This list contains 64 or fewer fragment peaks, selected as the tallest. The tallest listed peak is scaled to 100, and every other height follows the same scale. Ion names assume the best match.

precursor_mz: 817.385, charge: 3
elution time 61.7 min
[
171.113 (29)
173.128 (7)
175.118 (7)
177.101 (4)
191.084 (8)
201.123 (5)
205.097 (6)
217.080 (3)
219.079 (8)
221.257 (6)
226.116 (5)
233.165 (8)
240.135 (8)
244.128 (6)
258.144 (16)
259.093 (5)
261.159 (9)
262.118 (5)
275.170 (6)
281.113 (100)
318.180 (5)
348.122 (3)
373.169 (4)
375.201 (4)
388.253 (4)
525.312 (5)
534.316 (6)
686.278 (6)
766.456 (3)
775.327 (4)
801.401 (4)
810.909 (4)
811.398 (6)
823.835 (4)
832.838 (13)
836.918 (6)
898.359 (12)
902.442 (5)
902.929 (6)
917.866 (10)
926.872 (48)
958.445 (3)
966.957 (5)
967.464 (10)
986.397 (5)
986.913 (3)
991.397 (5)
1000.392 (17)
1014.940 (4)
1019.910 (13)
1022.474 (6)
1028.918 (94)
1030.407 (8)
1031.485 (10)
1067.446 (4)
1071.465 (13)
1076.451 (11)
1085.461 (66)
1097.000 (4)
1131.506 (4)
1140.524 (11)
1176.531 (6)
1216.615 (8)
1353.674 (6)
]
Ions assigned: 171.11 b2, 258.14 b3, 1140.52 y19(2+), 1031.49 y17(2+), 967.46 y16(2+) 13C, 240.14 b3-18, 1216.62 y10, 1022.47 y17-18(2+), 1353.67 y11, 275.17 y2, 836.92 y14(2+), 525.31 y4, 966.96 y16(2+), 902.44 y15(2+), 388.25 y3, 1131.51 y19-18(2+), 801.40 y13(2+), 1097.00 y18(2+), 766.46 y6, 348.12 internal SME, 958.45 y16-17(2+)
Top candidate: VASMEEMATFHTDAYLQHLQK
Assignment confidence: secure
Could also be: none in contention
Bonds covered: 13 of 20
Protein match: Histone deacetylase 8 (HDAC8, Q9BY41)
Position in protein: 61-81
Observed mass: 2449.133 Da
Order not fixed by the main ion series: V1-A2, T9-F10, T12-Y15, L16-Q17, Q20-K21

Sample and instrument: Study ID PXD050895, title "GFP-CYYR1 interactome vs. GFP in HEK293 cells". The biological material was derived from Homo sapiens. Sample conditions: strain: HEK293; material: cell lysate; extract: GFP-Trap affinity pull-down. Enzyme used for proteolysis: trypsin. The instrument in this experiment was Q Exactive HF-X; ions were fragmented by HCD.